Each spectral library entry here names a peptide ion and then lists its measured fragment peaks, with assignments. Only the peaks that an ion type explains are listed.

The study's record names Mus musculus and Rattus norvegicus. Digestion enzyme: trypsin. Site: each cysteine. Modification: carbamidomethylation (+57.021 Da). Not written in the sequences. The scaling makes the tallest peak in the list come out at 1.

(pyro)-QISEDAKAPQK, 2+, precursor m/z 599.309
102.055	0.175 "imm(E)"
129.102	0.663 "y1-18"
130.086	0.303 "y1-17"
147.112	0.574 "y1"
189.086	0.165 "internal SE-28"
197.128	0.498 "a2"
199.070	0.239 "internal SE-18"
200.139	0.156 "internal AK"
201.122	0.101 "internal IS"
217.081	0.405 "internal SE"
226.118	0.292 "internal PQ"
257.160	0.103 "y2-18"
258.145	0.198 "y2-17"
275.171	0.100 "y2"
312.155	0.346 "b3"
314.098	0.121 "internal SED-18"
332.108	0.524 "internal SED"
372.223	1.000 "y3"
379.211	0.125 "y7^2"
434.729	0.165 "y8-18^2"
443.260	0.592 "y4"
487.250	0.541 "y9^2"
538.210	0.106 "b5-18"
556.223	0.298 "b5"
571.358	0.270 "y5"
590.305	0.114 "parent-18^2"
590.800	0.127 "parent-17^2"
627.259	0.190 "b6"
642.391	0.450 "y6"
757.417	0.487 "y7"
808.379	0.253 "b8-18"
826.390	0.508 "b8"
886.463	0.135 "y8"
973.492	0.159 "y9"
Probability: 0.99

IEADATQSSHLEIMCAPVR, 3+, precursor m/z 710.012
101.071	0.118 "imm(Q)"
110.071	0.147 "imm(H)"
175.119	0.266 "y1"
215.139	1.000 "a2"
243.133	0.763 "b2"
602.308	0.172 "y5"
613.312	0.115 "y10^2"
733.345	0.242 "y6"
764.368	0.109 "y13^2"
814.899	0.235 "y14^2"
846.427	0.212 "y7"
850.414	0.308 "y15^2"
899.419	0.117 "y16-17^2"
907.927	0.232 "y16^2"
943.446	0.692 "y17^2"
975.471	0.331 "y8"
998.955	0.123 "y18-18^2"
999.473	0.120 "y18-18^2+i"
1007.964	0.245 "y18^2"
1040.466	0.107 "b10"
1088.554	0.288 "y9"
1225.613	0.198 "y10"
1312.643	0.138 "y11"
1399.677	0.172 "y12"
Probability: 0.99

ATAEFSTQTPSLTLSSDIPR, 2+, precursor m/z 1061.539
101.071	0.047 "imm(Q)"
155.081	0.071 "b2-18"
173.092	0.079 "b2"
175.118	0.077 "y1"
201.086	0.129 "internal AE"
226.118	0.168 "b3-18"
230.113	0.049 "internal TQ"
272.171	0.290 "y2"
302.133	0.068 "internal TAE"
345.178	0.054 "a4"
348.154	0.088 "internal AEF"
373.171	0.189 "b4"
385.255	0.219 "y3"
492.245	0.062 "a5"
502.230	0.063 "b5-18"
520.238	0.077 "b5"
587.312	0.061 "y5"
589.254	0.048 "b6-18"
674.345	0.152 "y6"
787.430	0.089 "y7"
888.475	0.165 "y8"
1185.644	1.000 "y11"
1286.698	0.349 "y12"
1397.732	0.073 "y13-17"
1414.750	0.125 "y13"
1515.796	0.122 "y14"
1602.826	0.114 "y15"
1603.834	0.144 "y15+i"
Probability: 0.99

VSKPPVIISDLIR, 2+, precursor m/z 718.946
159.112	0.027 "a2"
169.133	0.027 "internal PV-28"
175.119	0.076 "y1"
187.107	0.033 "b2"
197.128	0.051 "internal PV"
198.122	0.034 "internal SK-18"
201.123	0.029 "internal IS"
216.134	0.163 "internal SK"
294.180	0.032 "internal PPV"
394.245	0.040 "b4-18"
401.286	0.050 "y3"
407.263	0.028 "internal PPVI"
412.255	0.027 "b4"
513.321	0.084 "y9^2"
561.846	1.000 "y10^2"
603.346	0.045 "y5"
625.892	0.066 "y11^2"
716.427	0.088 "y6"
829.513	0.107 "y7"
928.577	0.047 "y8"
1025.633	0.265 "y9"
1122.684	0.503 "y10"
Probability: 0.99

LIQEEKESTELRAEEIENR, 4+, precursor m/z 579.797
101.071	0.142 "imm(Q)"
102.055	0.084 "imm(E)"
175.119	0.119 "y1"
199.180	1.000 "a2"
227.175	0.177 "b2"
240.097	0.082 "internal QE-18"
242.149	0.083 "internal IQ"
258.108	0.092 "internal QE"
289.161	0.223 "y2"
565.300	0.408 "y9^2"
568.622	0.112 "y14^3"
629.821	0.108 "y10^2"
654.647	0.075 "y16^3"
680.343	0.147 "y11^2"
697.335	0.315 "y17^3"
723.860	0.463 "y12^2"
735.030	0.212 "y18^3"
779.375	0.077 "y13-18^2"
788.382	0.534 "y13^2"
852.431	0.217 "y14^2"
916.951	0.247 "y15^2"
981.469	0.186 "y16^2"
Probability: 0.99